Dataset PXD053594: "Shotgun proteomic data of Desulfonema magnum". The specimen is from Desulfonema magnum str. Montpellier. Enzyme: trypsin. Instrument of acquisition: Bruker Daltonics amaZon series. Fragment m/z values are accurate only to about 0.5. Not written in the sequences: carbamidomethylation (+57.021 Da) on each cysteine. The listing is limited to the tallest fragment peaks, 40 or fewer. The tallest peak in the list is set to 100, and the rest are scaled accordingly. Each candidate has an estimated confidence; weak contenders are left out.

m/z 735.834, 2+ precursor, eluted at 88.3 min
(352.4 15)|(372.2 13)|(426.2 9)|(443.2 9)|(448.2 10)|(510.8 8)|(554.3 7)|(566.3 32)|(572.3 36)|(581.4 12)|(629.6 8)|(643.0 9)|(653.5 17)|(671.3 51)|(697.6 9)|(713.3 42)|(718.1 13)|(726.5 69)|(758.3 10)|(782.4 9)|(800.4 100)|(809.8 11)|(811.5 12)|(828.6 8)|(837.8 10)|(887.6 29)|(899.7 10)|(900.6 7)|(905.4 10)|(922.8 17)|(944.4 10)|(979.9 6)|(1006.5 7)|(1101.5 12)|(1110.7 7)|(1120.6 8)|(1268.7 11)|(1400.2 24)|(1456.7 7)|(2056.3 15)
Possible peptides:
- AGQDAEVSFTNFGK	0.99
Modifications: none; Monoisotopic mass: 1469.6787 Da; Protein: ATP synthase gamma chain (atpG, A0A975BWY2); Observed mass: 1469.653 Da; Stretches of unproven order: A1-D4, F12-K14
Ions assigned: 372.2 [b4] | 426.2 [b5-NH3] | 443.2 [b5] | 448.2 [y4-NH3] | 554.3 [b6-H2O] | 566.3 [y5] | 572.3 [b6] | 653.5 [b7-H2O] | 671.3 [b7] | 713.3 [y6] | 726.5 [precursor-H2O^2] | 758.3 [b8] | 782.4 [y7-H2O] | 800.4 [y7] | 887.6 [b9-H2O] | 899.7 [y8] | 900.6 [y8 13C] | 905.4 [b9] | 1006.5 [b10] | 1120.6 [b11]